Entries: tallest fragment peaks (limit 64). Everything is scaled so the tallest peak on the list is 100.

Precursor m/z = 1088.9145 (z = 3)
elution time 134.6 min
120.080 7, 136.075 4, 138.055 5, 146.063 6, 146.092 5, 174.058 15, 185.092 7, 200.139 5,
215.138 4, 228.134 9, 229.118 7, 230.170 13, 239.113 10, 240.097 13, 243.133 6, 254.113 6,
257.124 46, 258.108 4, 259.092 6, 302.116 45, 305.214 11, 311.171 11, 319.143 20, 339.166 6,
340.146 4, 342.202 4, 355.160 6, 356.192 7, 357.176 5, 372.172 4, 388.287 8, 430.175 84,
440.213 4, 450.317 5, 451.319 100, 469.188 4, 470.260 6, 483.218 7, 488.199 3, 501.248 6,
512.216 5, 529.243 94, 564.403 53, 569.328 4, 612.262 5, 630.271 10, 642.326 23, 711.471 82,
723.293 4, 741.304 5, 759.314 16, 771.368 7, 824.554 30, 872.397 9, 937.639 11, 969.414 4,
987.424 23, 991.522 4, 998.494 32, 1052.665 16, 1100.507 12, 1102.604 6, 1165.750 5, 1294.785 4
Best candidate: [Acetyl]-MQQVLENLTELPSSTGAEEIDLIFLK[TMTpro]
Confidence: firm, 99%
Not ruled out: -
Modified residues: acetylation on the N-terminus and a TMTpro tag on K26
Molecular formula: C139[13C]7H239N31[15N]2O48S
Cleavages seen: 15 of 25
Taxon: Mus musculus
Neutral mass: 3263.722 Da
Order not fixed by the main ion series: N7-L8, T9-E18
Assignments: 451.319 y1 | 564.403 y2 | 711.471 y3 | 824.554 y4 | 937.639 y5 | 1052.665 y6 | 1165.750 y7 | 1294.785 y8 | 174.058 b1 | 302.116 b2 | 430.175 b3 | 529.243 b4 | 642.326 b5 | 771.368 b6 | 998.494 b8 | 512.216 b4-17 | 146.063 a1 | 501.248 a4 | 185.092 internal PS | 200.139 internal QV-28 | 215.138 internal LT | 228.134 internal QV | 229.118 internal ID | 240.097 internal GAE-18 | 243.133 internal LE | 257.124 internal QQ | 258.108 internal GAE | 259.092 internal EE | 339.166 internal LEN-18 | 342.202 internal VLE | 356.192 internal QQV | 357.176 internal LEN | 470.260 internal QVLE | 120.080 imm(F) | 305.214 cleaved tag

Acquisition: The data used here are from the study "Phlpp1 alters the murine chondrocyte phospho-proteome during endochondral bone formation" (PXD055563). Sample source (organism): Mus musculus. Sample details: material: chondrocytes; extract: total protein (unenriched); fraction: 02. The sample was digested using trypsin. The mass spectrometer used for acquisition was Orbitrap Fusion Lumos.